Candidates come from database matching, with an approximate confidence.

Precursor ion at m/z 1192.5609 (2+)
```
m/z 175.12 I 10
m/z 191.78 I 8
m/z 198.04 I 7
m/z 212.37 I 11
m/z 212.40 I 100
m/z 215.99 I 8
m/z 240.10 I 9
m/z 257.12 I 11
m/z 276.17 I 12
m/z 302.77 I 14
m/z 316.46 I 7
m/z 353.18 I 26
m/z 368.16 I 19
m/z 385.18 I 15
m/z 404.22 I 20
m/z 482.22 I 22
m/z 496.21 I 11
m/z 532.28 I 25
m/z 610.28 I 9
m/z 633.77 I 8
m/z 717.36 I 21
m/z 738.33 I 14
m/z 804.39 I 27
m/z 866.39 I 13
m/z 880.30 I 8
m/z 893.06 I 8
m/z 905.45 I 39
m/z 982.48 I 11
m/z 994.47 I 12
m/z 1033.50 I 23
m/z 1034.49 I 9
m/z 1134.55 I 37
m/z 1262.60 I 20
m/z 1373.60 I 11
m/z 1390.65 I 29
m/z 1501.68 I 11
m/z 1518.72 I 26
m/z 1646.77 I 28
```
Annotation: 175.12 -> y1, 276.17 -> y2, 404.22 -> y3, 532.28 -> y4, 717.36 -> y6, 804.39 -> y7, 905.45 -> y8, 1033.50 -> y9, 1134.55 -> y10, 1262.60 -> y11, 1390.65 -> y12, 1518.72 -> y13, 1646.77 -> y14, 353.18 -> b3, 482.22 -> b4, 610.28 -> b5, 738.33 -> b6, 866.39 -> b7, 994.47 -> b8, 1501.68 -> y13-NH3, 257.12 -> internal QQ, 385.18 -> internal QQQ
Sequence: [Gln->pyro-Glu]-QLQEQQQQQQTQTSGQQQTR
Match probability: 99%
Alternative assignments: nothing close
Modifications: cyclisation to pyroglutamate on the N-terminus
Chemical formula: C94H154N34O39
Theoretical neutral mass: 2383.1112 Da
Mass error: -1.7 ppm
Share of listed intensity explained: 64%
Bond coverage: 16 of 19
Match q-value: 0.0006
Organism: Chlamydomonas reinhardtii
Measured neutral mass: 2383.107 Da
Order not fixed by the main ion series: Q1-Q3, G15-Q16

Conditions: The biological source of the sample is Chlamydomonas reinhardtii. Sample conditions: material: cells; extract: N-terminal peptides enriched by strong cation exchange; mix: wild type (light label) and metacaspase mutant (heavy label). Cleaved with trypsin. Recorded with HCD fragmentation (instrument: Q Exactive HF).